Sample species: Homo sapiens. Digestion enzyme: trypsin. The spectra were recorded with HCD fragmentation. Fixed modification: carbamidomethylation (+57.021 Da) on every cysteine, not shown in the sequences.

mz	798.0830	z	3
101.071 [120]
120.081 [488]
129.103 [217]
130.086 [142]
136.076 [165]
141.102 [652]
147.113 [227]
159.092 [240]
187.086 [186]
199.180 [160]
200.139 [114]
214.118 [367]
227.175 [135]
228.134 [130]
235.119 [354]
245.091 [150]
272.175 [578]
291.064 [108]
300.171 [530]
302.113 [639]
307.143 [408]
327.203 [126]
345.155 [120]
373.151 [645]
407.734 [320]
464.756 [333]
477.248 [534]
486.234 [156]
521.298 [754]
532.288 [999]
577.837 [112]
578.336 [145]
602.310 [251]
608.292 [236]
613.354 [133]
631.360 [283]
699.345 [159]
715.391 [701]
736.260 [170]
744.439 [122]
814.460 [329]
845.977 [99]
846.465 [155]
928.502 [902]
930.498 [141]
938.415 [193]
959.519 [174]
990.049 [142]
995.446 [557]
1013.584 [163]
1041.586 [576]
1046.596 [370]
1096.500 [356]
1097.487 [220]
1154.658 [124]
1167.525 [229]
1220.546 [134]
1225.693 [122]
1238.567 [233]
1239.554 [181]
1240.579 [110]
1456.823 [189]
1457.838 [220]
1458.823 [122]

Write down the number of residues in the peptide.
Number of residues: 22.

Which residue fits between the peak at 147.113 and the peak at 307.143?
The residue matching the gap of 160.030 is cysteine (C) with carbamidomethylation, residue mass 160.031.

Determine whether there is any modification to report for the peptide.
The answer is no.

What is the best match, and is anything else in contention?
1. RNSMLIVNLLAATGGCLMGLCK (99%)

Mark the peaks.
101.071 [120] ?
120.081 [488] ?
129.103 [217] y1-H2O
130.086 [142] y1-NH3
136.076 [165] ?
141.102 [652] ?
147.113 [227] y1
159.092 [240] ?
187.086 [186] ?
199.180 [160] internal LI-CO
200.139 [114] internal NL-CO
214.118 [367] internal VN
227.175 [135] internal LI
228.134 [130] internal NL
235.119 [354] ?
245.091 [150] ?
272.175 [578] ?
291.064 [108] ?
300.171 [530] ?
302.113 [639] ?
307.143 [408] y2
327.203 [126] internal IVN
345.155 [120] ?
373.151 [645] ?
407.734 [320] b7++
464.756 [333] b8++
477.248 [534] y4
486.234 [156] ?
521.298 [754] b9++
532.288 [999] ?
577.837 [112] b10++
578.336 [145] b10++ 13C
602.310 [251] b5
608.292 [236] y5
613.354 [133] b11++
631.360 [283] ?
699.345 [159] ?
715.391 [701] b6
736.260 [170] ?
744.439 [122] ?
814.460 [329] b7
845.977 [99] ?
846.465 [155] ?
928.502 [902] b8
930.498 [141] ?
938.415 [193] y8
959.519 [174] ?
990.049 [142] ?
995.446 [557] y9
1013.584 [163] ?
1041.586 [576] b9
1046.596 [370] ?
1096.500 [356] y10
1097.487 [220] ?
1154.658 [124] b10
1167.525 [229] y11
1220.546 [134] y12-H2O
1225.693 [122] b11
1238.567 [233] y12
1239.554 [181] ?
1240.579 [110] ?
1456.823 [189] ?
1457.838 [220] ?
1458.823 [122] ?